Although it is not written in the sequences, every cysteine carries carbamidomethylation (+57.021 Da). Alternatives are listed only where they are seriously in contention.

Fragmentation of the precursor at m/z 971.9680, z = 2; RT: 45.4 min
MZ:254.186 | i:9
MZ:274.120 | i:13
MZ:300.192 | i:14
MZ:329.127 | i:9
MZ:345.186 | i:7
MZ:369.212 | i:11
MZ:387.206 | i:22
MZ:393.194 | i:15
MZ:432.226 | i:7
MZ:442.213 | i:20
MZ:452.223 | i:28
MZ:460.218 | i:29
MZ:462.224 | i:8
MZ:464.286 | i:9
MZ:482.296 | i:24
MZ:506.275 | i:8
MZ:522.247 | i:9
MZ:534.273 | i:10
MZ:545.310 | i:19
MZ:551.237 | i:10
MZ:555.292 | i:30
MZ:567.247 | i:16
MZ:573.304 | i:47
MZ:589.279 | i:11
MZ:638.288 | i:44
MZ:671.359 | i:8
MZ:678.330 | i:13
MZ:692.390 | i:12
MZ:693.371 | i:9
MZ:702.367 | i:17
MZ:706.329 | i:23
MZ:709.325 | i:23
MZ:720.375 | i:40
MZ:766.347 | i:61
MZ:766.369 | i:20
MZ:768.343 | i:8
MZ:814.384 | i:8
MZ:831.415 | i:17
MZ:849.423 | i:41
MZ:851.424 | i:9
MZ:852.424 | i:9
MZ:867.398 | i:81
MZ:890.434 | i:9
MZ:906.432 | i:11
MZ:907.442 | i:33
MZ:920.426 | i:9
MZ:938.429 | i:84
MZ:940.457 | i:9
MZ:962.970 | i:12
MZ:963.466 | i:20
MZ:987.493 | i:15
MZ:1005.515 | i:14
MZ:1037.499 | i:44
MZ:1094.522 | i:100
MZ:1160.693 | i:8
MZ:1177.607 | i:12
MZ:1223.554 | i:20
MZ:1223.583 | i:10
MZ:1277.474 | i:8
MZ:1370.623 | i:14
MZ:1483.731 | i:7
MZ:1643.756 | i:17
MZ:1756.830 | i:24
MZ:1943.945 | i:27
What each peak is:
274.120,int LC
300.192,b3
387.206,int LCL
432.226,a4
442.213,b4-H2O
452.223,y4
460.218,b4
534.273,int LCLF
545.310,a5
555.292,b5-H2O
567.247,y5
573.304,b5
638.288,y6
702.367,b6-H2O
709.325,y7
720.375,b6
766.347,y8
831.415,b7-H2O
849.423,b7
867.398,y9
906.432,b8
920.426,y10-H2O
938.429,y10
962.970,p-H2O^2
963.466,p-NH3^2
987.493,b9-H2O
1005.515,b9
1037.499,y11
1094.522,y12
1177.607,b11
1223.554,y13
1370.623,y14
1483.731,y15
1643.756,y16
1756.830,y17
Putative peptide: SVLCLFEGVATGAADGYGR (prob. 99%)
Mods: only the fixed ones
Precursor mass error: -2.1 ppm
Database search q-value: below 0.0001
Order taken from the database: S1-V2, G16-R19

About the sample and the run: The sample under study is from Caulobacter vibrioides NA1000. Sample conditions: strain: NA1000; material: whole cells. Cleaved with trypsin. Measured on timsTOF Pro.